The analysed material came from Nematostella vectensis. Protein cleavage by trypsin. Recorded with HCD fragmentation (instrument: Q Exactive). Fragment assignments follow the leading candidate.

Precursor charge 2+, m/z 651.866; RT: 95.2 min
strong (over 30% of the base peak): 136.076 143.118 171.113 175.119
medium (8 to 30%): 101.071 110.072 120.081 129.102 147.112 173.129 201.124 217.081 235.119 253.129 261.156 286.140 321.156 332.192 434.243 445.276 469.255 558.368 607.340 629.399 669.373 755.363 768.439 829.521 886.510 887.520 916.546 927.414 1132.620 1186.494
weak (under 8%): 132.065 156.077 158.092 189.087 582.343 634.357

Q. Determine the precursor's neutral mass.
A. 1301.717 Da, calculated as (m/z − 1.00728) × 2.

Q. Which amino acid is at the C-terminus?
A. K (lysine).

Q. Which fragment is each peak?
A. 129.102 [y1-18], 143.118 [a2], 147.112 [y1], 171.113 [b2], 173.129 [internal SL-28], 189.087 [internal TS], 201.124 [internal SL], 217.081 [internal DT], 261.156 [y2], 286.140 [b3], 332.192 [y3], 445.276 [y4], 629.399 [y6], 829.521 [y8], 916.546 [y9], 1132.620 [y11]

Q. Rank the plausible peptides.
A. GIDTSSLALLANK
Match confidence: very strong
Other possibilities: none

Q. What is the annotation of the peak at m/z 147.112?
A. The annotation at m/z 147.112 is y1, which stands for the last residue (K), charge 1+.

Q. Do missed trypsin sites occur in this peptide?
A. None.

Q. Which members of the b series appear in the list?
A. b2 and b3.

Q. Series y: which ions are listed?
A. y1, y2, y3, y4, y6, y8, y9 and y11.